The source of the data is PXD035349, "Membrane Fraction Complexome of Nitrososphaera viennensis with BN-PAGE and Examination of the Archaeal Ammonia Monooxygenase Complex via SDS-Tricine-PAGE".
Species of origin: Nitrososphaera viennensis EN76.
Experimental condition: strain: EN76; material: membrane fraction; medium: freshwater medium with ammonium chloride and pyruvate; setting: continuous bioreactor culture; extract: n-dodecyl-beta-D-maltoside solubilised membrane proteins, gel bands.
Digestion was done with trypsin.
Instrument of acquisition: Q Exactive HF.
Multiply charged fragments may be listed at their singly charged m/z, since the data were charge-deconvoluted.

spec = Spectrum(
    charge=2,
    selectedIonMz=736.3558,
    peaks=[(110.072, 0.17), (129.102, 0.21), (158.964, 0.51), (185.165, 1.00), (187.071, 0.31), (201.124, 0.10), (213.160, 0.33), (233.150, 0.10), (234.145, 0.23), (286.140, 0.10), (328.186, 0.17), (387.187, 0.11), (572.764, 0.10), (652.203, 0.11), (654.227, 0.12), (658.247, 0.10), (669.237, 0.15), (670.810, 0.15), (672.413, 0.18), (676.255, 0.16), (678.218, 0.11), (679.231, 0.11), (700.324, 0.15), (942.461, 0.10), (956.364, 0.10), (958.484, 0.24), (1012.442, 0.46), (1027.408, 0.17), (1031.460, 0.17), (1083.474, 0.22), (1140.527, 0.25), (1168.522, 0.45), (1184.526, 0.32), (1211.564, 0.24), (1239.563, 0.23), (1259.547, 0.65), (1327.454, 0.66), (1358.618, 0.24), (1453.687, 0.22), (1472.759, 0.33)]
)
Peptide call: LVDSDNKSGDHATL
Confidence in the match: high
Could also be: none found
Molecular formula: C60H98N18O25 | Calculated monoisotopic mass: 1470.6951 Da | Share of listed intensity explained: 46% | Bonds covered: 9 of 13 | From protein: Uncharacterized protein (NVIE_017410, A0A060HKK3) | Measured neutral mass: 1470.697 Da | Specificity: one end was not made by the enzyme | Residues whose order the peaks leave open: S4-D5, N6-K7, S8-D10
Fragment annotation: Imm-H at 110.072, a2 at 185.165, b2 at 213.160, y2 at 233.150, b3 at 328.186, y11++ at 572.764, b13++ at 670.810, y7 at 700.324, y9 at 942.461, b10 at 1031.460, a11 at 1140.527, b11 at 1168.522, a12 at 1211.564, b12 at 1239.563, y12 at 1259.547, y13 at 1358.618